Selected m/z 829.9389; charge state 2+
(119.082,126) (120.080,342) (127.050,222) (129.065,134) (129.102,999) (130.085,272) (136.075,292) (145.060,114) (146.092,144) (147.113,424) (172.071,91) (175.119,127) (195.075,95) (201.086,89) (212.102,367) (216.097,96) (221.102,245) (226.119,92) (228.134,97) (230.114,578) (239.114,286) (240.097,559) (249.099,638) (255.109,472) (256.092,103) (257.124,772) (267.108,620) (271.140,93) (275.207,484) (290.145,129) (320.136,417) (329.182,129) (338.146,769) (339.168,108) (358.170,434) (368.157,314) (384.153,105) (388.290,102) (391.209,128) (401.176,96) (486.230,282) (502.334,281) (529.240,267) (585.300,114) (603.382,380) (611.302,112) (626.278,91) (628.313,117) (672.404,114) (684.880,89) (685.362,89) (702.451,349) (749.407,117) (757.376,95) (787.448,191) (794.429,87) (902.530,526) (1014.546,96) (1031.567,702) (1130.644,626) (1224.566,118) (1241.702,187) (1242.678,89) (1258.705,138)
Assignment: (+43.01)-TQQQVEAEVTNIKK
Match probability: 0.99
Other candidates: none close
Mods: carbamylation on the N-terminus | Molecular formula: C69H119N21O26 | Matched intensity: 42% | Backbone bonds with an ion: 11 of 13 | Organism: Homo sapiens | Neutral mass: 1657.863 Da | Stretches of unproven order: A7-E8
Fragment assignments: y1 at 147.11, y2 at 275.21, y3 at 388.29, y4 at 502.33, y5 at 603.38, y6 at 702.45, y8 at 902.53, y9 at 1031.57, y10 at 1130.64, y11 at 1258.71, b1 at 145.06, b3 at 401.18, b4 at 529.24, b5 at 628.31, y1-H2O at 129.10, y1-NH3 at 130.09, y9-NH3 at 1014.55, y12-H2O^2+ at 684.88, y12-NH3^2+ at 685.36, y13-NH3^2+ at 749.41, b2-H2O at 255.11, b2-NH3 at 256.09, b3-NH3 at 384.15, int(TNI) at 329.18

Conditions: The biological material was derived from Homo sapiens. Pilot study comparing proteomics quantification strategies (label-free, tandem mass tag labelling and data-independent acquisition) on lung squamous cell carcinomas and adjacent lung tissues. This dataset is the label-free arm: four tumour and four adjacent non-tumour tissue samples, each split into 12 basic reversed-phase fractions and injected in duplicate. Experimental condition: material: lung tissue; clinical group: lung squamous cell carcinoma tumor; method: label-free LC-MS/MS, Q Exactive, basic reversed-phase fractionation; fraction: bRPLC fraction 04. For digestion, trypsin was used. Tandem mass spectra were obtained by HCD.